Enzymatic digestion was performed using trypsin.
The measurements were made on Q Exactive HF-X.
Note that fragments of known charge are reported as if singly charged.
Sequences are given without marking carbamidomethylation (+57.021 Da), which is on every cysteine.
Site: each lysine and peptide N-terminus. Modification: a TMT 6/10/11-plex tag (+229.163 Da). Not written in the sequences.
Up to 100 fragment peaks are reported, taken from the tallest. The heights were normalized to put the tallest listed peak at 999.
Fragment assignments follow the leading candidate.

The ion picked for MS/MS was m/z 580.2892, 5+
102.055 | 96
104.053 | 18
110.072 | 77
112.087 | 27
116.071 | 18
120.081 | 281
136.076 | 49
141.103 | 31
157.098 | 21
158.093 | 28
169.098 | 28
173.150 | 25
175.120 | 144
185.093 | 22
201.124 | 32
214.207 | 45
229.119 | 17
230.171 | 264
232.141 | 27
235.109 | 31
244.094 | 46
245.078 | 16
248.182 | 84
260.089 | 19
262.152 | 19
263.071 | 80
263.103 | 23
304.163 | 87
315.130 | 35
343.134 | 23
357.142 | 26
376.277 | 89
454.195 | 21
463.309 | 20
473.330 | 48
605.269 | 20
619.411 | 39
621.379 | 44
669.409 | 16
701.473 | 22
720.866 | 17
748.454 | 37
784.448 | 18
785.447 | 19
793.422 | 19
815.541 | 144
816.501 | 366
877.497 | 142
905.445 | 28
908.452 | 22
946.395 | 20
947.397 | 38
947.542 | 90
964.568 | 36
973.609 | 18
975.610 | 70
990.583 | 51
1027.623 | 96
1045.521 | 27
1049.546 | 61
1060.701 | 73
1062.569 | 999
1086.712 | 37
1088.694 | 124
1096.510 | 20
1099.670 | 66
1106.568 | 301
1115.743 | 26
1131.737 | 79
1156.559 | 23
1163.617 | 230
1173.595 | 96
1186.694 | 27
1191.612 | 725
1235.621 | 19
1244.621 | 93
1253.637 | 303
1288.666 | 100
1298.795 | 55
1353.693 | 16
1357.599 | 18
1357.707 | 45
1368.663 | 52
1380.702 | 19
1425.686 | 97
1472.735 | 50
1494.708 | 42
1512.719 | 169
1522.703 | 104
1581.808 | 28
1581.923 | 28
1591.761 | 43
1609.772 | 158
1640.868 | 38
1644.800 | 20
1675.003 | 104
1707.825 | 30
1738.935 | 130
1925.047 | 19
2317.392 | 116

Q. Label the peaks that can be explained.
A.
175.120	y1 +R
262.152	y2 +S
619.411	y3 +K
748.454	y4 +E
877.497	y5 +E
1049.546	y7 +GD
1106.568	y8 +G
1253.637	y9 +F
1368.663	y10 +D
1425.686	y11 +G
1512.719	y12 +S
1609.772	y13 +P
701.473	b2 +KN
816.501	b3 +D
947.542	b4 +M
1062.569	b5 +D
1191.612	b6 +E
1288.666	b7 +P
1644.800	b11
908.452	b19^3+
158.093	y1-17
1235.621	y9-18
1494.708	y12-18
1591.761	y13-18
1173.595	b6-18
1163.617	a6
157.098	int. PS-28
185.093	int. PS
235.109	int. DF-28
245.078	int. DE
260.089	int. SGD
263.103	int. DF
357.142	int. PSGD
454.195	int. PPSGD
102.055	imm. E
104.053	imm. M
112.087	imm. R-17
120.081	imm. F
230.171	tag ion

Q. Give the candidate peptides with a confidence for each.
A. KNDMDEPPSGDFGGDEEKSR
Conf.: very strong
Alternatives: none close

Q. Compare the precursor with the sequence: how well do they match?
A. Computed m/z 580.2896, giving -0.7 ppm error.

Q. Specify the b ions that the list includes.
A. b2, b3, b4, b5, b6, b7, b11 and b19.

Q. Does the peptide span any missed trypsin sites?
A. The number of missed sites is 2: after K1 and K18.

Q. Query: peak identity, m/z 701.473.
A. Peak m/z 701.473 -> b2: the first 2 residues (KN), charge 1+.